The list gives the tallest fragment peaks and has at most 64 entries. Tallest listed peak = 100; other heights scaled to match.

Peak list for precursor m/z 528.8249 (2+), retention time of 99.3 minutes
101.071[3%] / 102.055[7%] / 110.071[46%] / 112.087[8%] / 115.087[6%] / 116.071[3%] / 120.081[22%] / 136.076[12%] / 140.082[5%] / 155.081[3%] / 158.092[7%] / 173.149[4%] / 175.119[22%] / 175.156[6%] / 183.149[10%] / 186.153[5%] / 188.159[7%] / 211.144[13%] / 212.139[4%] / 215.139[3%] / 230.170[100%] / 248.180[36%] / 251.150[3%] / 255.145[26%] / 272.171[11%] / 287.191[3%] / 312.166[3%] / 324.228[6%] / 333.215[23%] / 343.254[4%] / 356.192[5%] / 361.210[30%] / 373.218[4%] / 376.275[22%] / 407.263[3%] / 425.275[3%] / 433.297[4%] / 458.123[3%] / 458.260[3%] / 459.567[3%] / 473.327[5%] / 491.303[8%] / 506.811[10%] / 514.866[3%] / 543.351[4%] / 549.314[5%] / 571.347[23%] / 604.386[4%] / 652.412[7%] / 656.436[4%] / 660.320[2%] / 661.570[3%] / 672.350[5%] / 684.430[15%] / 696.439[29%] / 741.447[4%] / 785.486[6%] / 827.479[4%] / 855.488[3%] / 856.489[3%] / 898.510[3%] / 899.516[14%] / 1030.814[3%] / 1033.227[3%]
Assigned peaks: {"intact tag": 230.170, "b1": 361.210, "y6": 696.439, "y2-NH3": 255.145, "b3": 571.347, "a1": 333.215, "y1": 175.119, "b4": 684.430, "y2": 272.171, "imm(R-NH3)": 112.087, "y1-NH3": 158.092, "internal PLL": 324.228, "y3-NH3": 356.192, "y3": 373.218, "a3": 543.351, "a4": 656.436, "b2": 458.260, "internal PLLT": 425.275}
Assignment: (+229.16)-MPLLTPR
Chance of being right: 99%
Error: -1.1 ppm; Share of listed intensity explained: 49%; Cleavages seen: 6 of 6; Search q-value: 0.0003; Protein: Kelch-like protein 12 (Klhl12, Q8BZM0); Residues: 224-230; Organism: Mus musculus; Precursor neutral mass: 1055.635 Da; Order taken from the database: none

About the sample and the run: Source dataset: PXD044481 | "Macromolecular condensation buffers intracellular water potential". The sample was taken from Mus musculus. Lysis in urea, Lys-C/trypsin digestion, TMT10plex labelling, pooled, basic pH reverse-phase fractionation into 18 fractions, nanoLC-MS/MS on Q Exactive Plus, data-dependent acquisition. Cleaved with trypsin. Precursors were fragmented using HCD.